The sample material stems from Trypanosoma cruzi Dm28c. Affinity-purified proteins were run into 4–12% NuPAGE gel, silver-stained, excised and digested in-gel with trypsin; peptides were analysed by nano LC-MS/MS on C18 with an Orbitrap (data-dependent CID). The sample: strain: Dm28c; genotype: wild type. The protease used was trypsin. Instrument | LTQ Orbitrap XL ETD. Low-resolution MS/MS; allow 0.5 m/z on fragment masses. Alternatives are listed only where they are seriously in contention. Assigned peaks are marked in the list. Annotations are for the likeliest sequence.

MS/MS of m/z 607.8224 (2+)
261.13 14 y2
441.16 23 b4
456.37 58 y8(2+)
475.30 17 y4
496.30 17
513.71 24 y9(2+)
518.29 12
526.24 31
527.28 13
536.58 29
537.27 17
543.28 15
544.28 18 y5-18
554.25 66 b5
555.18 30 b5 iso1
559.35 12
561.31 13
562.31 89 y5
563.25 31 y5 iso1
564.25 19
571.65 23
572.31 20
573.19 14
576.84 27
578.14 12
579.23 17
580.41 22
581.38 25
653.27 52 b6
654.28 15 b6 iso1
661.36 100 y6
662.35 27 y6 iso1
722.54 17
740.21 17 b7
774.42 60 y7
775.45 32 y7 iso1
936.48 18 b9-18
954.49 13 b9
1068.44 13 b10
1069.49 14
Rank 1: STDHLVSTLNK
Certainty: secure, 99%
PTMs: none | Chemical formula: C51H87N15O19 | Calculated mass: 1213.6303 Da | Mass error: -0.0 ppm | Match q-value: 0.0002 | From protein: Uncharacterized protein (TCDM_05355, V5BJ36) | Protein positions: 225-235 | Neutral mass: 1213.630 Da | Order not shown by the fragments: S1-T2, T8-L9